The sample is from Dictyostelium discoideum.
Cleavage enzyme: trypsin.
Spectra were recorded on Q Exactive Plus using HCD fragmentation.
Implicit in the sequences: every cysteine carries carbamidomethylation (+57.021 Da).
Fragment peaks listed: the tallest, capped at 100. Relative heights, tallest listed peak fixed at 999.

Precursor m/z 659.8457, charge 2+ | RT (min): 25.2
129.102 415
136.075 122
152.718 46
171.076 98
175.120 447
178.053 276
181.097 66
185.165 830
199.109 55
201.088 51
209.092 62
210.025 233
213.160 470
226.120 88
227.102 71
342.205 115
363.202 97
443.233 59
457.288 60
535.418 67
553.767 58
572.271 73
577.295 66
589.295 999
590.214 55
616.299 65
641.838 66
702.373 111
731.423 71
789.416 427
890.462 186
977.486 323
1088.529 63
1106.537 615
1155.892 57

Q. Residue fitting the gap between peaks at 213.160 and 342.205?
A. Spacing 129.045 -> glutamate (E), residue mass 129.043.

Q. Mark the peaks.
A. 175.120 -> y_1 +R; 363.202 -> y_3 +TS; 589.295 -> y_5 +PE; 702.373 -> y_6 +L; 789.416 -> y_7 +S; 890.462 -> y_8 +T; 977.486 -> y_9 +S; 1106.537 -> y_10 +E; 553.767 -> y_10++; 213.160 -> b_2 +VI; 342.205 -> b_3 +E; 572.271 -> y_5-NH3; 1088.529 -> y_10-H2O; 185.165 -> a_2; 199.109 -> internal PE-CO; 209.092 -> internal PE-H2O; 227.102 -> internal PE

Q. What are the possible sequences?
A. VIESTSLPETSR - 99%

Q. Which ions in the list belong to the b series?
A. b2 and b3.

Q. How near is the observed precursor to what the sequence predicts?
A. Error -0.6 ppm vs. calculated m/z 659.8461.

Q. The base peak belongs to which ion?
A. The identity of the m/z 589.295 peak is y_5: the last 5 residues (PETSR), charge 1+.

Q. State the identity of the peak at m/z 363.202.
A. At m/z 363.202 the ion is y_3, which denotes the last 3 residues (TSR), charge 1+.